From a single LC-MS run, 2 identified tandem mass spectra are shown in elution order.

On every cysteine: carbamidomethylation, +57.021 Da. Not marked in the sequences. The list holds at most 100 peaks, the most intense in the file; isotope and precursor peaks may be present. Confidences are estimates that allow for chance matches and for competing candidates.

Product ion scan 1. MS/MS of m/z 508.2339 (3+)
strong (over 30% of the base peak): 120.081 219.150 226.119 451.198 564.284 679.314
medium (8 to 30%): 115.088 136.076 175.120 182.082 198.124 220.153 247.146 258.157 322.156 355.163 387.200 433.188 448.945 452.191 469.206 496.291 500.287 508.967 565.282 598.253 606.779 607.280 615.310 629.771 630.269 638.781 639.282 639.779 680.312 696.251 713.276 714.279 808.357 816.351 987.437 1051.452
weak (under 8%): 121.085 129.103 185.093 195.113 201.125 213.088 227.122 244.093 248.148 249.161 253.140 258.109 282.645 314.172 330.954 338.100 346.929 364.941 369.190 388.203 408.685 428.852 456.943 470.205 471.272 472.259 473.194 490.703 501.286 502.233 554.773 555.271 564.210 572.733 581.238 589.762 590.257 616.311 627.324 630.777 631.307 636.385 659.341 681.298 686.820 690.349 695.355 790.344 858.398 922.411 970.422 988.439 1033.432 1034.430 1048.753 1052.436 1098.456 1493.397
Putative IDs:
* FVPQENEDLEM[+15.9949]R (confidence 99%)
Mods: oxidation on M11 | Theoretical neutral mass: 1521.6770 Da | Error: +1.9 ppm | Bonds covered: 8 of 11 | Residues the ladder does not order: F1-V2, P3-Q4, E5-N6
Interpreted peaks: Imm-F 120.081, Imm-F iso1 121.085, y1 175.120, int(PQ-CO) 198.124, a2 219.150, a2 iso1 220.153, int(PQ) 226.119, int(PQ) iso1 227.122, int(EN) 244.093, b2 247.146, b2 iso1 248.148, int(QE) 258.109, y2-CH4SO 258.157, y4++ 282.645, y2 322.156, int(PQE) 355.163, y3-CH4SO 387.200, y3-CH4SO iso1 388.203, y3-H2O 433.188, y3 451.198, int(PQEN) 469.206, int(PQEN) iso1 470.205, b4 472.259, y4-CH4SO 500.287, y4-CH4SO iso1 501.286, parent-H2O+++ 502.233, y4 564.284, y4 iso1 565.282, int(PQENE) 598.253, y10-CH4SO++ 606.779, y10-CH4SO++ iso1 607.280, y5-CH4SO 615.310, y5-CH4SO iso1 616.311, y10-H2O++ 629.771, y10-NH3++ 630.269, y10++ 638.781, y10++ iso1 639.282, y10++ iso2 639.779, y5 679.314, y5 iso1 680.312, int(PQENED) 713.276, int(PQENED) iso1 714.279, y6-H2O 790.344, y6 808.357, y7-CH4SO 858.398, y8-H2O 1033.432, y8-H2O iso1 1034.430, y8 1051.452

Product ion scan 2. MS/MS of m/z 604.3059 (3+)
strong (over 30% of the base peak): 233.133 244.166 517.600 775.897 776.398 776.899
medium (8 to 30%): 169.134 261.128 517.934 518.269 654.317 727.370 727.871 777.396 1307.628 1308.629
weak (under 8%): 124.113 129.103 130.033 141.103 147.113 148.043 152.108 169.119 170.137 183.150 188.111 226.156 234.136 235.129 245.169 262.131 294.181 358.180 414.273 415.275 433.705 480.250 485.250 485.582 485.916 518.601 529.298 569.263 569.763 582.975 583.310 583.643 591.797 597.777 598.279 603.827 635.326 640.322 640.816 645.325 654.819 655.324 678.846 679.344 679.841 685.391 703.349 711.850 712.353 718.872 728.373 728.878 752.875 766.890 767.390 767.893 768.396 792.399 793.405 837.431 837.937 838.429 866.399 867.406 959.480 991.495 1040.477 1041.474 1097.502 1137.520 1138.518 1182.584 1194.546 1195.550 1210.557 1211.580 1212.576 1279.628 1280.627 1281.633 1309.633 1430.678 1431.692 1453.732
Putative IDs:
* M[+15.9949]IPPSSPREDGVDGLPK (confidence 90%)
Mods: oxidation on M1 | Theoretical neutral mass: 1809.8931 Da | Error: +1.5 ppm | Bonds covered: 9 of 16 | Residues the ladder does not order: M1-I2, S6-D10, G11-V12, G14-L15
Interpreted peaks: y1-H2O 129.103, y1 147.113, y2-H2O 226.156, a2 233.133, a2 iso1 234.136, y2 244.166, y2 iso1 245.169, b2 261.128, b2 iso1 262.131, b3-CH4SO 294.181, b3 358.180, y4 414.273, y4 iso1 415.275, y14+++ 485.250, y14+++ iso1 485.582, y14+++ iso2 485.916, y15+++ 517.600, y15+++ iso1 517.934, y15+++ iso2 518.269, y15+++ iso3 518.601, y5 529.298, parent-CH4SO+++ 582.975, parent-CH4SO+++ iso1 583.310, parent-CH4SO+++ iso2 583.643, y12++ 635.326, y13++ 678.846, y13++ iso1 679.344, y13++ iso2 679.841, y7 685.391, y14++ 727.370, y14++ iso1 727.871, y14++ iso2 728.373, y14++ iso3 728.878, y15-H2O++ 766.890, y15-H2O++ iso1 767.390, y15-H2O++ iso2 767.893, y15-H2O++ iso3 768.396, y15++ 775.897, y15++ iso1 776.398, y15++ iso2 776.899, y15++ iso3 777.396, y14 1453.732

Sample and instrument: Source species: Homo sapiens. Peptides were generated by digestion with trypsin. The method of fragmentation was HCD.